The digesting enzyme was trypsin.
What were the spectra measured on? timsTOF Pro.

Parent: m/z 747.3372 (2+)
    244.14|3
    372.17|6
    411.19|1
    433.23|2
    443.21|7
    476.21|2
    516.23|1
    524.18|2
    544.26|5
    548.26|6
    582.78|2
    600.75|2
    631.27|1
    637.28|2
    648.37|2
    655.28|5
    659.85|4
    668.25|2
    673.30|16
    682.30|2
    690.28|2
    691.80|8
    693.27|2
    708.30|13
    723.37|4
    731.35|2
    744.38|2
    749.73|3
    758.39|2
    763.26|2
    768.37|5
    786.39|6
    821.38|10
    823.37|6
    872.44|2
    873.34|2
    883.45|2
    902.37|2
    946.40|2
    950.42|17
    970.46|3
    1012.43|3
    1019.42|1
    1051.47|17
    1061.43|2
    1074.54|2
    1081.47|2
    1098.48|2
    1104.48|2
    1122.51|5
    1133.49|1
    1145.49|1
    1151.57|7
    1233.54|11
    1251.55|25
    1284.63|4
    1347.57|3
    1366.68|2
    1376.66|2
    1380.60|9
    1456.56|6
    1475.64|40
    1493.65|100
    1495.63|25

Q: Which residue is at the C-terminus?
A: Lysine (K)

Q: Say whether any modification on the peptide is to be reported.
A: Yes, it has carbamidomethylation on C8.

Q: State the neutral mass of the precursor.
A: Using (m/z − 1.00728) × 2, the mass is 1492.660 Da.

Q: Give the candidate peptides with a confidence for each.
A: LEEATELC[Carbamidomethyl]DANTK (confidence 99%)

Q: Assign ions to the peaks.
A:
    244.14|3 ?
    372.17|6 b3
    411.19|1 y7²⁺
    433.23|2 y4
    443.21|7 b4
    476.21|2 ?
    516.23|1 ?
    524.18|2 ?
    544.26|5 b5
    548.26|6 y5
    582.78|2 ?
    600.75|2 ?
    631.27|1 ?
    637.28|2 ?
    648.37|2 ?
    655.28|5 b6-H2O
    659.85|4 ?
    668.25|2 ?
    673.30|16 b6
    682.30|2 y12-NH3²⁺
    690.28|2 y6-H2O
    691.80|8 ?
    693.27|2 ?
    708.30|13 y6
    723.37|4 ?
    731.35|2 ?
    744.38|2 ?
    749.73|3 ?
    758.39|2 a7
    763.26|2 ?
    768.37|5 b7-H2O
    786.39|6 b7
    821.38|10 y7
    823.37|6 ?
    872.44|2 ?
    873.34|2 ?
    883.45|2 ?
    902.37|2 ?
    946.40|2 b8
    950.42|17 y8
    970.46|3 ?
    1012.43|3 ?
    1019.42|1 ?
    1051.47|17 y9
    1061.43|2 b9
    1074.54|2 ?
    1081.47|2 ?
    1098.48|2 ?
    1104.48|2 y10-H2O
    1122.51|5 y10
    1133.49|1 ?
    1145.49|1 ?
    1151.57|7 ?
    1233.54|11 y11-H2O
    1251.55|25 y11
    1284.63|4 ?
    1347.57|3 b12
    1366.68|2 ?
    1376.66|2 ?
    1380.60|9 y12
    1456.56|6 ?
    1475.64|40 ?
    1493.65|100 ?
    1495.63|25 ?

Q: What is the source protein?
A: Histidine biosynthesis trifunctional protein (PDIGIT_LOCUS12493, A0A9W4XYA3), residues 334 to 346.

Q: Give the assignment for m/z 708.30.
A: mz=708.30; ion=y6; description=the last 6 residues (CDANTK), charge 1+

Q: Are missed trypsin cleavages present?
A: No missed cleavages.

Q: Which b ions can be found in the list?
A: b3, b4, b5, b6, b7, b8, b9 and b12.